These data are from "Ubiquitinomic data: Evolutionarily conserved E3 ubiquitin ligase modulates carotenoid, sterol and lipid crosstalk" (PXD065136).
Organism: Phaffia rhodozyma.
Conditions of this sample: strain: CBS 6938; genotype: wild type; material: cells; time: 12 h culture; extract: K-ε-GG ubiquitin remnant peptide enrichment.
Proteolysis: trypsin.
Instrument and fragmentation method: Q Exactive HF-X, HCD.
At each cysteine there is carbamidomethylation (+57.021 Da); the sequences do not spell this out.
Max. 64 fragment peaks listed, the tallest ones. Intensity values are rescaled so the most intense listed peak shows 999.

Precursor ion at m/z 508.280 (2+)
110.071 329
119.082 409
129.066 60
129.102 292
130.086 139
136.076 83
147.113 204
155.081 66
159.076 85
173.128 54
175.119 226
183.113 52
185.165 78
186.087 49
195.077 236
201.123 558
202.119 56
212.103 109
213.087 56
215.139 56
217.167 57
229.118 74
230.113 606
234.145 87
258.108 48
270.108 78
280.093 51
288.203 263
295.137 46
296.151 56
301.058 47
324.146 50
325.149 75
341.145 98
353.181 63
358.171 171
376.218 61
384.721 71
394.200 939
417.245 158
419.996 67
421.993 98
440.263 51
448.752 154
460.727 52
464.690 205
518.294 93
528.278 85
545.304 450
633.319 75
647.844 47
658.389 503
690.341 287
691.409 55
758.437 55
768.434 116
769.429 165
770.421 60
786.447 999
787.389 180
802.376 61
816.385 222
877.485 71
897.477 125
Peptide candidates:
1. TQQIQELR (0.99)
Chemical formula: C42H74N14O15
Order not fixed by the main ion series: T1-Q2
Fragment ions: y6 (786.447), b2 (230.113), y5 (658.389), y4 (545.304), y2 (288.203), y1 (175.119), b3 (358.171), y3 (417.245), y7-H2O^2+ (448.752), y7-NH3 (897.477), y6-H2O (768.434), b2-H2O (212.103), b3-NH3 (341.145), y4-NH3 (528.278), y6-H2O^2+ (384.721), a2 (202.119), b2-NH3 (213.087), internal QE (258.108)
Probably co-isolated: DLPGDAAAASK (2+), giving y1 (147.113), b2 (229.118), y2 (234.145), y4 (376.218), y6 (518.294), y7 (633.319), y8 (690.341), y9 (787.389)